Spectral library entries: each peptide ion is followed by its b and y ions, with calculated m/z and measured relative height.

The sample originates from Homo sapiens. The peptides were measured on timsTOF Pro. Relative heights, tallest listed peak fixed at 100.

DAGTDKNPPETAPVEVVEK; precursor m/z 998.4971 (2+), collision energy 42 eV
345.140[64] [b4]
375.224[98] [y3]
460.167[54] [b5]
474.292[49] [y4]
588.262[53] [b6]
603.335[33] [y5]
702.305[100] [b7]
799.358[10] [b8]
799.456[67] [y7]
971.541[56] [y9]
1025.453[13] [b10]
1197.538[45] [b12]
1197.636[28] [y11]
1294.591[22] [b13]
1294.689[37] [y12]
1408.732[44] [y13]

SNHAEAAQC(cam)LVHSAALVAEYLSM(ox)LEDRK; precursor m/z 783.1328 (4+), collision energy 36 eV
303.214[31] [y2]
339.141[31] [b3]
410.178[22] [b4]
418.241[47] [y3]
504.263[41] [y8(2+)]
539.221[12] [b5]
541.738[20] [b10(2+)]
547.283[48] [y4]
585.795[43] [y9(2+)]
591.272[45] [b11(2+)]
610.258[22] [b6]
650.316[40] [y10(2+)]
659.802[33] [b12(2+)]
660.367[77] [y5]
681.295[21] [b7]
703.318[28] [b13(2+)]
735.369[35] [y12(2+)]
738.836[36] [b14(2+)]
774.355[51] [b15(2+)]
807.403[23] [y6]
809.354[27] [b8]
830.897[100] [b16(2+)]
862.948[47] [y15(2+)]
880.431[44] [b17(2+)]
894.435[40] [y7]
906.464[39] [y16(2+)]
915.949[33] [b18(2+)]
969.384[30] [b9]
974.993[13] [y17(2+)]
980.471[44] [b19(2+)]
1007.519[35] [y8]
1024.528[13] [y18(2+)]
1062.002[21] [b20(2+)]
1082.468[7] [b10]
1170.582[7] [y9]
1181.537[17] [b11]
1299.625[27] [y10]
1469.730[9] [y12]

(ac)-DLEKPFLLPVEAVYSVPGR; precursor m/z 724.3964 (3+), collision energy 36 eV
271.129[6] [b2]
313.163[9] [b5(2+)]
329.193[28] [y3]
400.171[16] [b3]
428.262[14] [y4]
443.239[21] [b7(2+)]
499.781[11] [b8(2+)]
515.294[50] [y5]
528.266[8] [b4]
548.308[7] [b9(2+)]
587.317[8] [y11(2+)]
597.842[10] [b10(2+)]
625.319[9] [b5]
643.859[4] [y12(2+)]
662.363[5] [b11(2+)]
678.357[100] [y6]
697.882[13] [b12(2+)]
772.388[2] [b6]
777.425[23] [y7]
848.462[21] [y8]
872.464[3] [b15(2+)]
885.472[18] [b7]
886.509[9] [y16(2+)]
977.505[20] [y9]
998.556[21] [b8]
1076.573[8] [y10]
1173.626[8] [y11]
1194.677[7] [b10]
1394.757[2] [b12]
1493.825[2] [b13]

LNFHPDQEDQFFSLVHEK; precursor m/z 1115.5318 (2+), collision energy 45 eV
413.214[65] [y3]
512.262[91] [b4]
512.283[53] [y4]
609.314[100] [b5]
712.399[26] [y6]
724.341[62] [b6]
852.400[25] [b7]
859.467[15] [y7]
1096.469[11] [b9]
1134.594[61] [y9]
1249.621[36] [y10]
1378.664[11] [y11]

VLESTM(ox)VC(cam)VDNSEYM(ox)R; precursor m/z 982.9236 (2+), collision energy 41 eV
213.160[53] [b2]
322.154[33] [y2]
342.202[24] [b3]
429.234[45] [b4]
485.218[82] [y3]
530.282[70] [b5]
614.260[41] [y4]
677.317[100] [b6]
701.292[46] [y5]
776.386[85] [b7]
815.335[59] [y6]
930.362[35] [y7]
936.417[40] [b8]
1029.431[19] [y8]
1035.485[46] [b9]
1189.461[50] [y9]
1288.530[88] [y10]
1351.587[44] [b12]
1435.565[46] [y11]
1536.613[36] [y12]

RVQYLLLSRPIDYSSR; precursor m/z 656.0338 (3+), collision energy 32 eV
349.183[100] [y3]
497.259[96] [y8(2+)]
512.246[51] [y4]
565.346[57] [b9(2+)]
660.383[47] [b5]
727.928[79] [b12(2+)]
773.467[34] [b6]
837.410[56] [y7]
886.551[32] [b7]
973.583[46] [b8]

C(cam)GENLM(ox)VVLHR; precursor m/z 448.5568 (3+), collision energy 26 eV
312.178[79] [y2]
347.102[44] [b3]
385.721[28] [y6(2+)]
425.262[100] [y3]
461.145[31] [b4]
524.330[79] [y4]
574.229[43] [b5]
592.316[19] [y10(2+)]
623.399[34] [y5]
721.264[28] [b6]
770.434[19] [y6]
820.333[23] [b7]
997.561[15] [y8]

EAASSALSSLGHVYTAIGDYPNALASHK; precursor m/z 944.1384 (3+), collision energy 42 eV
272.124[32] [b3]
284.172[73] [y2]
359.156[30] [b4]
371.204[42] [y3]
419.233[61] [y8(2+)]
442.241[37] [y4]
446.188[48] [b5]
500.764[50] [y9(2+)]
517.225[35] [b6]
555.325[8] [y5]
558.278[47] [y10(2+)]
586.788[58] [y11(2+)]
605.807[29] [b13(2+)]
626.362[7] [y6]
630.309[31] [b7]
643.330[39] [y12(2+)]
687.338[39] [b14(2+)]
717.341[18] [b8]
729.373[44] [y14(2+)]
737.862[100] [b15(2+)]
740.405[7] [y7]
804.373[50] [b9]
829.923[25] [b17(2+)]
837.458[65] [y8]
915.947[15] [b19(2+)]
957.479[35] [y18(2+)]
1000.521[14] [y9]
1014.021[37] [y19(2+)]
1057.537[18] [y20(2+)]
1101.053[52] [y21(2+)]
1103.027[34] [b22(2+)]
1111.538[25] [b12]
1115.548[24] [y10]
1138.545[35] [b23(2+)]
1157.595[24] [y22(2+)]
1172.569[35] [y11]
1193.114[32] [y23(2+)]
1210.606[23] [b13]
1236.630[41] [y24(2+)]
1280.146[27] [y25(2+)]
1285.654[7] [y12]
1315.664[29] [y26(2+)]
1356.691[14] [y13]
1457.738[13] [y14]